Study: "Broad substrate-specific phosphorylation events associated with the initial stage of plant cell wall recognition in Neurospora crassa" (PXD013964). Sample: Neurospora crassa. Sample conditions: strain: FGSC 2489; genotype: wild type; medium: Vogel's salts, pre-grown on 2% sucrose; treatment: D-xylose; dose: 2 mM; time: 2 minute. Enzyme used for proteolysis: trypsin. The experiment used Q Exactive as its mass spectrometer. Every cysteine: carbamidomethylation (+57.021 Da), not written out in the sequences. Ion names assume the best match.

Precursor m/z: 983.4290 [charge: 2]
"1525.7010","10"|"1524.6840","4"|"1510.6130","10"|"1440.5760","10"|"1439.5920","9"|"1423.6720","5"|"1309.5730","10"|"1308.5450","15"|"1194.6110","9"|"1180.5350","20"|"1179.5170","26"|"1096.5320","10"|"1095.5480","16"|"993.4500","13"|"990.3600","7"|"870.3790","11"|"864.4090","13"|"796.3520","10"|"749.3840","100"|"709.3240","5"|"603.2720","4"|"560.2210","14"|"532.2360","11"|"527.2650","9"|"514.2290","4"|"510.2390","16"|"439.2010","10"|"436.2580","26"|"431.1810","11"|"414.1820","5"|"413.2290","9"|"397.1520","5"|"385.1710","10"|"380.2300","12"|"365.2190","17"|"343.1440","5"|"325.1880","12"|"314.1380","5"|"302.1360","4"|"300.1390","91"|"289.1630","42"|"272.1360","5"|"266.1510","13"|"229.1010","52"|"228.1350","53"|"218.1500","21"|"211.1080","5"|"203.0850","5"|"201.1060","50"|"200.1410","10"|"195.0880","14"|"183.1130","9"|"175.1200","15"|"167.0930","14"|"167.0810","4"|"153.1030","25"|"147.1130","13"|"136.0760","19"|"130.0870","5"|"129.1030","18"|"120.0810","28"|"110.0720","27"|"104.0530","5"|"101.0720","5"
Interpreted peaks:
- 147.1130: y1
- 218.1500: y2
- 365.2190: y3
- 436.2580: y4
- 749.3840: y7
- 864.4090: y8
- 993.4500: y9
- 1179.5170: y11
- 1308.5450: y12
- 1439.5920: y13
- 228.1350: b2
- 325.1880: b3
- 527.2650: b5
- 129.1030: y1-H2O
- 130.0870: y1-NH3
- 211.1080: b2-NH3
- 439.2010: b4-NH3
- 510.2390: b5-NH3
- 200.1410: a2
- 300.1390: int PMA
- 343.1440: int NPM
- 385.1710: int PSEA
- 414.1820: int NPMA
- 431.1810: int PMAM
- 560.2210: int PMAME
- 104.0530: imm. M
- 120.0810: imm. F
Call: LNPMAMEGEEDPSEAFAK
Match confidence: 99%
Mods: none
Share of listed intensity explained: 53%
Backbone bonds with an ion: 12 of 17
From protein: Mitochondrial import inner membrane translocase subunit tim50 (tim50, Q874C1)
Protein's organism: Neurospora crassa
Stretches of unproven order: L1-N2, M4-A5, G8-E9, P12-E14